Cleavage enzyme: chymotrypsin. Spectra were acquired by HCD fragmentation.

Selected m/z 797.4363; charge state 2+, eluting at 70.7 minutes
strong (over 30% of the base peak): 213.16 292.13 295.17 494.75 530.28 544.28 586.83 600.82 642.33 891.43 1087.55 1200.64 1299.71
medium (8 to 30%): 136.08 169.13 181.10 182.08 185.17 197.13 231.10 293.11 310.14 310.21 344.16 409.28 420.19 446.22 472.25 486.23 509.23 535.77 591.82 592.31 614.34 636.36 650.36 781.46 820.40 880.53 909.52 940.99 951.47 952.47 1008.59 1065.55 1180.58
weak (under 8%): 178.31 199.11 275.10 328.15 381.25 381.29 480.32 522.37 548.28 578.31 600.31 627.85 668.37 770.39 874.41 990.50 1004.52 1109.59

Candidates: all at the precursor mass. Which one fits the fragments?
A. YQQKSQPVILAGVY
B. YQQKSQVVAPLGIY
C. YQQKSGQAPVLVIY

Which one? C, YQQKSGQAPVLVIY. Ion types: b and y; matched: 4 for A, 7 for B and 15 for C.

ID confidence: high
Peak annotations: 544.28 (b10++) | 600.82 (b11++) | 891.43 (b8) | 295.17 (y2) | 1087.55 (b10) | 292.13 (b2) | 1200.64 (b11) | 494.75 (b9++) | 1299.71 (b12) | 213.16 (int. VL) | 136.08 (immonium Y) | 310.21 (int. PVL) | 185.17 (int. VL-CO) | 592.31 (b11-NH3++) | 535.77 (b10-NH3++) | 409.28 (int. PVLV) | 182.08 (y1) | 650.36 (b12++) | 197.13 (int. PV) | 820.40 (b7) | 420.19 (b3) | 486.23 (b9-NH3++) | 446.22 (b8++) | 169.13 (int. PV-CO) | 591.82 (b11-H2O++) | 472.25 (int. QQKS) | 344.16 (int. SGQA) | 275.10 (b2-NH3) | 548.28 (b4) | 381.25 (int. APVL) | 874.41 (b8-NH3) | 522.37 (int. PVLVI)